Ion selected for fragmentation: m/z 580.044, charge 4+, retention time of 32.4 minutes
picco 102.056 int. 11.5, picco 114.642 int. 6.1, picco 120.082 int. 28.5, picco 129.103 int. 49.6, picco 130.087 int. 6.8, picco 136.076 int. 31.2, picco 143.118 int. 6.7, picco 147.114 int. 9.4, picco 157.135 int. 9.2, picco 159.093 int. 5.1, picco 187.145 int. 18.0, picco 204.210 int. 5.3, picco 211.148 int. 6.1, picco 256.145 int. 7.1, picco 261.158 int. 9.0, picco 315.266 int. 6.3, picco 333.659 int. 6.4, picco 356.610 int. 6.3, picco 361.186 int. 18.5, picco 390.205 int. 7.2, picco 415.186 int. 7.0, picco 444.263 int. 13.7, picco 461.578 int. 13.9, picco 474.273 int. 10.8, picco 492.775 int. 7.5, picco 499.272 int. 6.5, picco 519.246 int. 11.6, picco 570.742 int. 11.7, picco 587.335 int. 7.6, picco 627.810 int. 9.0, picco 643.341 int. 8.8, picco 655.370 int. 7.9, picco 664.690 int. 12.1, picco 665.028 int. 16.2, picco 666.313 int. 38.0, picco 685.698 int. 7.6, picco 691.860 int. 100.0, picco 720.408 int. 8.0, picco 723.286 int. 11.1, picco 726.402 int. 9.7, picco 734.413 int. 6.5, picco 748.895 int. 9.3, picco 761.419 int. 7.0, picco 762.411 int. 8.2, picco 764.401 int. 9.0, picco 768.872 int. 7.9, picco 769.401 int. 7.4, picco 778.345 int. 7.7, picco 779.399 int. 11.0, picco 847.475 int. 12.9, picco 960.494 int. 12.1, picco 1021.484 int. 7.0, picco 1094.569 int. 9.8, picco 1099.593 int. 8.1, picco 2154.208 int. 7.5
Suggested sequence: TLDYDDVLPWDHLESGVSKK [very likely]
Modifications: none
Formula: C104H157N25O35
Calculated mass: 2316.1274 Da
Cleavages seen: 9 of 19
Organism: Acididesulfobacillus acetoxydans
Marked peaks:
immonium E 102.056
y1-H2O 129.103
y1-NH3 130.087
immonium Y 136.076
y1 147.114
immonium W 159.093
a2 187.145
y12³⁺ 461.578
y9²⁺ 492.775
y13³⁺ 499.272
y11²⁺ 643.341
y12²⁺ 691.860
b6 723.286
y7 734.413
y8 847.475
y10 1099.593

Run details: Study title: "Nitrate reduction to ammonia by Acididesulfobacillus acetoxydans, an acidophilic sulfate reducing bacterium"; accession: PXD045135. Sample species: Acididesulfobacillus acetoxydans. Sample conditions: strain: DSM 29876; material: cells; medium: anoxic basal medium with glycerol and yeast extract; time: mid-exponential phase; treatment: sulfate as electron acceptor (20 mM sulfate). Protein cleavage by trypsin. Measured on Orbitrap Exploris 480 (HCD).